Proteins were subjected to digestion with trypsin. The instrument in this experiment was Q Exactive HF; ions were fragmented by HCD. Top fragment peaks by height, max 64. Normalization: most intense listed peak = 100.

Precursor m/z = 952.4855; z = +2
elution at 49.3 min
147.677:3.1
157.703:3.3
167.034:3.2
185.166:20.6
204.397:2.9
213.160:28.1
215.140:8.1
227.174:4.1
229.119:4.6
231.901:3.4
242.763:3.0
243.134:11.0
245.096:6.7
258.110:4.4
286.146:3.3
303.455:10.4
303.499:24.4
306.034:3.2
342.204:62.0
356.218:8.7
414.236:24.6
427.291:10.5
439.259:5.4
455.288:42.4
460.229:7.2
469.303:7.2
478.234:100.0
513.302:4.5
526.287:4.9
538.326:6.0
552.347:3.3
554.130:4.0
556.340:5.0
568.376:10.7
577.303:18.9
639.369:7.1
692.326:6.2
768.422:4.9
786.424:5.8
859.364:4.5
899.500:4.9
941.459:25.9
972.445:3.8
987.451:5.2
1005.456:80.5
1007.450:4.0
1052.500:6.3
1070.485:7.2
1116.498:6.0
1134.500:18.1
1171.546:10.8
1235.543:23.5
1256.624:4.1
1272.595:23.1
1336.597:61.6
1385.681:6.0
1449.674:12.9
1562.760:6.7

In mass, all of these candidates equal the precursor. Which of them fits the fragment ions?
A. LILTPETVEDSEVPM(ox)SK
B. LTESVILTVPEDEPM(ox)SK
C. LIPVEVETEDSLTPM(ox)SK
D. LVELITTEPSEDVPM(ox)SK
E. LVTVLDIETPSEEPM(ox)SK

Select D (LVELITTEPSEDVPM(ox)SK).

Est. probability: 0.99
Ion assignments: y4 = 478.234 | y9 = 1005.456 | b3 = 342.204 | y12 = 1336.597 | b4 = 455.288 | b2 = 213.160 | y9-CH4SO = 941.459 | y4-CH4SO = 414.236 | y11 = 1235.543 | y12-CH4SO = 1272.595 | a2 = 185.166 | y5 = 577.303 | y10 = 1134.500 | y13 = 1449.674 | EL internal = 243.134 | y11-CH4SO = 1171.546 | b5 = 568.376 | a4 = 427.291 | ELI internal = 356.218 | IT internal = 215.140 | y4-H2O = 460.229 | y14 = 1562.760 | PM(ox) internal = 245.096 | y6 = 692.326 | y10-H2O = 1116.498 | y13-CH4SO = 1385.681 | y9-H2O = 987.451 | b8 = 899.500 | VE internal = 229.119 | y5-CH4SO = 513.302 | LI internal = 227.174